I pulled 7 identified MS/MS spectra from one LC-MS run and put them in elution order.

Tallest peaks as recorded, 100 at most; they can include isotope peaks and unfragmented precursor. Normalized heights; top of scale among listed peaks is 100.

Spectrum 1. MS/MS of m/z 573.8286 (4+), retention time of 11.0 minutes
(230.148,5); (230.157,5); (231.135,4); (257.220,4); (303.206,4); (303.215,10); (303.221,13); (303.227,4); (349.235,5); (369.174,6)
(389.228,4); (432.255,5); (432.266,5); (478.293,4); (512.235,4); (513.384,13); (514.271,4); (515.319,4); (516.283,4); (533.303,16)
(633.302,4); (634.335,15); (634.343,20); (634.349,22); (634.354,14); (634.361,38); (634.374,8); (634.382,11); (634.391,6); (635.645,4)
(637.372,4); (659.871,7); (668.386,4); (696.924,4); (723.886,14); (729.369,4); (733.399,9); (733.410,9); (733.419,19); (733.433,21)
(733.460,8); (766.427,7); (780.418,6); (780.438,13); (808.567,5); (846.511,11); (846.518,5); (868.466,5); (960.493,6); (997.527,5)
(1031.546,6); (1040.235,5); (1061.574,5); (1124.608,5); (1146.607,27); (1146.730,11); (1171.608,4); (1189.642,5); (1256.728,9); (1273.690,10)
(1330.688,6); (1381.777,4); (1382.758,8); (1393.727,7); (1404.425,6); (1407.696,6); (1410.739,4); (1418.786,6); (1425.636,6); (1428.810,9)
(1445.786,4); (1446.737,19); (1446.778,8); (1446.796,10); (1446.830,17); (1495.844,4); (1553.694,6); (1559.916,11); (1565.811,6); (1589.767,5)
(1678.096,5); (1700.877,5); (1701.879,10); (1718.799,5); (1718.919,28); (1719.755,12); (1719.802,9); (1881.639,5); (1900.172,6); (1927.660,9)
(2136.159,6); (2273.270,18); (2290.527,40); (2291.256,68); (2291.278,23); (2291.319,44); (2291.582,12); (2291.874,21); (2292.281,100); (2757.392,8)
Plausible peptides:
1. VGTKTTIRLM(+15.99)NSQLVTTEKR, probability 90%
Marked peaks: {"230.148": "a3+", "303.215": "y2+", "432.255": "y3+", "516.283": "y4-NH3+", "533.303": "y4+", "634.354": "y5+", "659.871": "b12++", "723.886": "b13++", "733.419": "y6+", "780.438": "b14++", "846.511": "y7+", "1061.574": "y9+", "1418.786": "a13+", "1446.778": "b13+", "2136.159": "y18+", "2292.281": "precursor+"}

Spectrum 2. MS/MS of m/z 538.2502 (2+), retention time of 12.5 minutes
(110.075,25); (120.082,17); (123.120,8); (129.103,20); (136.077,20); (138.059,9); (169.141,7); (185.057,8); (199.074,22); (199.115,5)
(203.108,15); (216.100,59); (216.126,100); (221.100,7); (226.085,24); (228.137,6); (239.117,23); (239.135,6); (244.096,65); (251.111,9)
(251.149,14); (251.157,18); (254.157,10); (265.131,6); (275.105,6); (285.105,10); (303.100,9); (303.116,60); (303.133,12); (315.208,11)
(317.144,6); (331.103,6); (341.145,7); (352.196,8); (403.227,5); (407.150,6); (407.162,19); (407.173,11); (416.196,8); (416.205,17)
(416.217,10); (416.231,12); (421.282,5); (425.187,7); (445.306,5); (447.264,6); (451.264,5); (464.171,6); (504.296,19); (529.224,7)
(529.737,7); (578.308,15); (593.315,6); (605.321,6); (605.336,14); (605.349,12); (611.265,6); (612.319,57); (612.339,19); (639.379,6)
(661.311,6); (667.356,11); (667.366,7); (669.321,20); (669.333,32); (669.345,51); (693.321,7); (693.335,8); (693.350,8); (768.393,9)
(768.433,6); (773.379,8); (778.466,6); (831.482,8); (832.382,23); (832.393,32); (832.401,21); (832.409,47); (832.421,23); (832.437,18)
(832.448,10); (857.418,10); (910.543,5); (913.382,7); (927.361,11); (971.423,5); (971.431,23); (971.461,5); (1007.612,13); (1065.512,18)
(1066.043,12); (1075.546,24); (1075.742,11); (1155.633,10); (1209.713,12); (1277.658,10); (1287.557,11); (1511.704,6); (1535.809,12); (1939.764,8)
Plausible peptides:
1. NEYGPVLHM(+15.99), probability 98%
Marked peaks: {"136.077": "Imm-Y", "216.100": "a2+", "226.085": "b2-H2O+", "244.096": "b2+", "303.116": "y2+", "352.196": "y3-CH4SO+", "407.162": "b3+", "416.196": "y3+", "451.264": "y4-CH4SO+", "464.171": "b4+", "529.737": "precursor-NH3++", "605.336": "y6-CH4SO+", "612.319": "y5+", "669.333": "y6+", "773.379": "b7+", "832.401": "y7+"}

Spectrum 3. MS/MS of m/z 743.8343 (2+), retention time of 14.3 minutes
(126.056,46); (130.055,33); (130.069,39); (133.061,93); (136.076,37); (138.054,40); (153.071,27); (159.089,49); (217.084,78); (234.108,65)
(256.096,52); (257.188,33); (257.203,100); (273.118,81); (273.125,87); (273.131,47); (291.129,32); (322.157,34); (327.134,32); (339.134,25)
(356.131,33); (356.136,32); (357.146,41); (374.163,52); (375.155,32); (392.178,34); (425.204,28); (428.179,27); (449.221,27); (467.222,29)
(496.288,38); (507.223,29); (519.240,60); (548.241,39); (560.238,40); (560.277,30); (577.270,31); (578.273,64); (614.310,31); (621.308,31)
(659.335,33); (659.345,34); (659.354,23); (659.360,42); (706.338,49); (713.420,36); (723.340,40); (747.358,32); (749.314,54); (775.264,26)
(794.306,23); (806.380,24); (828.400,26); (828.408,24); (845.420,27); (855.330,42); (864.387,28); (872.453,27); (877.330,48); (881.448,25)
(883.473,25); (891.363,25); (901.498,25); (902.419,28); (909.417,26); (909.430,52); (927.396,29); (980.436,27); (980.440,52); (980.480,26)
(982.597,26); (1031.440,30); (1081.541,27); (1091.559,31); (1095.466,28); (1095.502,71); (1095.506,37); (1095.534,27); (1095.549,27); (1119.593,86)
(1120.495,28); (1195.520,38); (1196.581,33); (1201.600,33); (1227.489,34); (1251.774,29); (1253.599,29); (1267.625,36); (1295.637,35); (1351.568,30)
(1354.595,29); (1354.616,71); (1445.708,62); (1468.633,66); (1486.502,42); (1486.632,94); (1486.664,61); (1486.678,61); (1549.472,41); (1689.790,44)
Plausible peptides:
1. M(+15.99)GKNLYWADTGTN, probability 99%
Marked peaks: {"133.061": "y1+", "136.076": "Imm-Y", "159.089": "Imm-W", "217.084": "y2-NH3+", "234.108": "y2+", "273.118": "y3-H2O+", "291.129": "y3+", "374.163": "y4-H2O+", "375.155": "y4-NH3+", "392.178": "y4+", "496.288": "b5-CH4SO+", "548.241": "b9++", "560.238": "y6-H2O+", "560.277": "b5+", "659.354": "b6-CH4SO+", "723.340": "b6+", "909.430": "b7+", "927.396": "y8+", "980.480": "b8+", "1095.502": "b9+", "1354.616": "b12+", "1486.664": "precursor+"}

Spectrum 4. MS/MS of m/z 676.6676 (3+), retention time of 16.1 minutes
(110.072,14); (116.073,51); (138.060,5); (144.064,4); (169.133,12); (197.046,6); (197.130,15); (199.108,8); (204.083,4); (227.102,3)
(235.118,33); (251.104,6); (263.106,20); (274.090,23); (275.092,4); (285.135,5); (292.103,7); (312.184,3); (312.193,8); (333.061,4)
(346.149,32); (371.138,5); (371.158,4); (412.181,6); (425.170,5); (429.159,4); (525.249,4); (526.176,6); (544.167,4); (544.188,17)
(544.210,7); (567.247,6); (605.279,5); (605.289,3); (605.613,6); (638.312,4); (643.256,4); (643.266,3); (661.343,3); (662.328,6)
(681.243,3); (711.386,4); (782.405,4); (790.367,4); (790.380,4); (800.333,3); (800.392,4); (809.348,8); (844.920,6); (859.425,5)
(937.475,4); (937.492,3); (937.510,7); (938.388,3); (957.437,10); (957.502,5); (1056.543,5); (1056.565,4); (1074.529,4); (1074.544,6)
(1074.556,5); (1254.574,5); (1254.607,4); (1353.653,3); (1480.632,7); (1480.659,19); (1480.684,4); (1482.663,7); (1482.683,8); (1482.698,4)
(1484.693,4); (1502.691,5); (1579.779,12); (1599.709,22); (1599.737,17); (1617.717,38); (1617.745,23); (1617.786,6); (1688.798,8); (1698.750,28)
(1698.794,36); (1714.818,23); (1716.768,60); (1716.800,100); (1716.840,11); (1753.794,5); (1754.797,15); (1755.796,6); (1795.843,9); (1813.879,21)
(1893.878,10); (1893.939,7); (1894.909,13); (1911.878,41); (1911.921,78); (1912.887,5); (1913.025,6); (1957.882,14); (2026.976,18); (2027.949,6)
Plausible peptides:
1. HPEGQLKFHPDTDDVPVP, probability 90%
Marked peaks: {"110.072": "Imm-H", "116.073": "y1+", "197.130": "y2-H2O+", "235.118": "b2+", "312.193": "y3+", "346.149": "b3-H2O+", "412.181": "internal-PEGQ", "429.159": "internal-PDTD", "544.188": "internal-PDTDD", "643.256": "internal-PDTDDV", "662.328": "b6+", "937.492": "b8+", "1056.543": "b9-H2O+", "1074.544": "b9+", "1484.693": "b13-H2O+", "1502.691": "b13+", "1599.709": "b14-H2O+", "1617.717": "b14+", "1688.798": "a15+", "1698.794": "b15-H2O+", "1716.800": "b15+", "1795.843": "b16-H2O+", "1813.879": "b16+", "1894.909": "b17-H2O+"}

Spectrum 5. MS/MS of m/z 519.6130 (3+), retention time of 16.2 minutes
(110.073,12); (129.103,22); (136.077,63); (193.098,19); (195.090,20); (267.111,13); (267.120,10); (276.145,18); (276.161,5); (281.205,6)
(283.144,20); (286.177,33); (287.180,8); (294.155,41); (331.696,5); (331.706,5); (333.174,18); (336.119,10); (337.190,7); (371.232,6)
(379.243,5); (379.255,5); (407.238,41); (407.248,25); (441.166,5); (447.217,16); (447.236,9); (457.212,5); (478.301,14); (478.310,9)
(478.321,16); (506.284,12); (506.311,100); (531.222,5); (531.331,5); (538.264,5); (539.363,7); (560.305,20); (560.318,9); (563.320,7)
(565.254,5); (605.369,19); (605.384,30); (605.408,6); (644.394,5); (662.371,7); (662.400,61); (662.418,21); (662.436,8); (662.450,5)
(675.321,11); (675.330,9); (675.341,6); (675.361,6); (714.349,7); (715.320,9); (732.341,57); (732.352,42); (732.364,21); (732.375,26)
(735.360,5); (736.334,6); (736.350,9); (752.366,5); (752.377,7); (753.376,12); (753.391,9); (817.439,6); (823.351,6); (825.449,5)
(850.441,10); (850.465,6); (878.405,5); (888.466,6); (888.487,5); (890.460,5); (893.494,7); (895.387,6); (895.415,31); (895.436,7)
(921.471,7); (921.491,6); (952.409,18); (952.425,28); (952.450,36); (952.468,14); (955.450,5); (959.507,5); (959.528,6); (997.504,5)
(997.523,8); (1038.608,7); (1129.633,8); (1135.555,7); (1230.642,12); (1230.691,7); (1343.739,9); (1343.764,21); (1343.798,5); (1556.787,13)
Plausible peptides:
1. HGVLVVGYGDLNGKE, probability 90%
Marked peaks: {"110.073": "Imm-H", "136.077": "Imm-Y", "195.090": "b2+", "276.145": "b3-H2O+", "294.155": "b3+", "331.706": "b7++", "333.174": "y3+", "336.119": "internal-YGD", "379.243": "a4+", "407.238": "b4+", "447.217": "y4+", "478.310": "a5+", "506.311": "b5+", "560.305": "y5+", "605.384": "b6+", "644.394": "b7-H2O+", "662.400": "b7+", "675.330": "y6+", "714.349": "y7-H2O+", "715.320": "y7-NH3+", "732.352": "y7+", "825.449": "b8+", "878.405": "y8-NH3+", "895.415": "y8+", "952.425": "y9+", "997.504": "b10+"}

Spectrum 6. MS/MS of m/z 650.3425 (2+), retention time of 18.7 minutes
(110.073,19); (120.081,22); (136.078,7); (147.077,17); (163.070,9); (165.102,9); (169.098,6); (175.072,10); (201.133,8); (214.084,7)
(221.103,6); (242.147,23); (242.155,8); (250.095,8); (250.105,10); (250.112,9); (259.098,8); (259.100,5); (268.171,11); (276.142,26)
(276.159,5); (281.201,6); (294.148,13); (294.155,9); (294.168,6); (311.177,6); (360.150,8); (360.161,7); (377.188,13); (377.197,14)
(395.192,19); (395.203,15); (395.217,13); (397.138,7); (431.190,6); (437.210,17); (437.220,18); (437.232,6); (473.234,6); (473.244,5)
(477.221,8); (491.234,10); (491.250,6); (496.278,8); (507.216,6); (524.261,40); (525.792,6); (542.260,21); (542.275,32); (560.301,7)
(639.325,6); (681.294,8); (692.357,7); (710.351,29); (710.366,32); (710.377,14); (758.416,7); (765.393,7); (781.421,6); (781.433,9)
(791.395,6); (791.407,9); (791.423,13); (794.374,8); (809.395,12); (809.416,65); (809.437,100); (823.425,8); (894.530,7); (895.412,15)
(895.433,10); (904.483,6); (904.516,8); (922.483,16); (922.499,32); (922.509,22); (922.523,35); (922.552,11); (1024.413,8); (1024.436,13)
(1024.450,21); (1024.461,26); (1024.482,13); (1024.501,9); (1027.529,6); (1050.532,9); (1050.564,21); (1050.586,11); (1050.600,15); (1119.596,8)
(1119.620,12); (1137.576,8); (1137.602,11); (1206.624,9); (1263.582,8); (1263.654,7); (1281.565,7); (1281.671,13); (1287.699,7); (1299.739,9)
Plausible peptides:
1. GVHTFPAVLQSSG, probability 99%
Marked peaks: {"110.073": "Imm-H", "120.081": "Imm-F", "163.070": "y2+", "250.105": "y3+", "276.142": "b3-H2O+", "294.155": "b3+", "360.150": "y4-H2O+", "377.197": "b4-H2O+", "395.203": "b4+", "473.234": "y5-H2O+", "491.250": "y5+", "524.261": "b5-H2O+", "525.792": "b10++", "542.275": "b5+", "560.301": "b11-H2O++", "639.325": "b6+", "692.357": "b7-H2O+", "710.366": "b7+", "758.416": "y8+", "781.433": "a8+", "791.423": "b8-H2O+", "809.437": "b8+", "904.516": "b9-H2O+", "922.509": "b9+", "1050.564": "b10+", "1119.596": "b11-H2O+", "1137.602": "b11+", "1206.624": "b12-H2O+"}

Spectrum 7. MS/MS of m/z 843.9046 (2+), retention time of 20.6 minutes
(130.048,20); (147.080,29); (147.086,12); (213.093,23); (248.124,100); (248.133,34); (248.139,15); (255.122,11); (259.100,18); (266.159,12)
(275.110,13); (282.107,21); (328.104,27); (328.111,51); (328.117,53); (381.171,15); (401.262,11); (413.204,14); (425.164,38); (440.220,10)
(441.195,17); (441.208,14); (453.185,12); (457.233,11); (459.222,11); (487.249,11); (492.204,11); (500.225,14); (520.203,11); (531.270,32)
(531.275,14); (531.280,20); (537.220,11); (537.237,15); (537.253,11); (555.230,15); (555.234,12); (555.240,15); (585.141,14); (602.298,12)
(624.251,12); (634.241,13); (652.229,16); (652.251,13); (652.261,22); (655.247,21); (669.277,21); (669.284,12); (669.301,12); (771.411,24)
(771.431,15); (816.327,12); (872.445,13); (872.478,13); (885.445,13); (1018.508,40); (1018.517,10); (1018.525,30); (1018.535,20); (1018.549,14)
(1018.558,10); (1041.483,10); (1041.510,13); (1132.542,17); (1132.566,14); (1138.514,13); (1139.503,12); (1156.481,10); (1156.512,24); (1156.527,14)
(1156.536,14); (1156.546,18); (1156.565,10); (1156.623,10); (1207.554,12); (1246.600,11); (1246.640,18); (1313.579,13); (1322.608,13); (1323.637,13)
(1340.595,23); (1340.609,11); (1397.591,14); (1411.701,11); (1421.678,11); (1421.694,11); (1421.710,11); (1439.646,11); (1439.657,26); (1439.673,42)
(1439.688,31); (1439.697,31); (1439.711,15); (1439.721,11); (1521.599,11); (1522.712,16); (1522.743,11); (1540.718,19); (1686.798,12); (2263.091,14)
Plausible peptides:
1. DPDLNNPFKDPSVTQ, probability 99%
Marked peaks: {"130.048": "y1-NH3+", "248.124": "y2+", "328.111": "b3+", "413.204": "a4+", "441.195": "b4+", "531.275": "y5+", "537.237": "b5-H2O+", "555.240": "b5+", "652.261": "b6-NH3+", "669.284": "b6+", "1018.517": "y9+", "1041.510": "b9+", "1132.566": "y10+", "1138.514": "b10-H2O+", "1139.503": "b10-NH3+", "1156.527": "b10+", "1246.600": "y11+", "1322.608": "b12-H2O+", "1340.609": "b12+", "1421.678": "b13-H2O+", "1439.673": "b13+", "1522.712": "b14-H2O+", "1540.718": "b14+", "1686.798": "precursor+"}

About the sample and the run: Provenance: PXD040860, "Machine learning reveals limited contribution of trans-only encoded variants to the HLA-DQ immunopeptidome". The sample was sourced from Homo sapiens. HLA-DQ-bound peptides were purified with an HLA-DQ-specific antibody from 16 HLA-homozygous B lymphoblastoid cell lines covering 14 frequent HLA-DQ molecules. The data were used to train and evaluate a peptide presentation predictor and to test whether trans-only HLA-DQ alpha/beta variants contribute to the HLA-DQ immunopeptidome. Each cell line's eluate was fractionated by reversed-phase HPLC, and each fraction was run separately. Sample details: run type: fraction series; strain: IHW09084; material: HLA-homozygous B lymphoblastoid cells; medium: RPMI with 15% fetal bovine serum and sodium pyruvate; extract: HLA-DQ-bound peptides (SPVL3 antibody affinity eluate); fraction: RP-HPLC fraction 20. No protease digestion was performed before the peptides were measured. Instrument: TripleTOF 5600.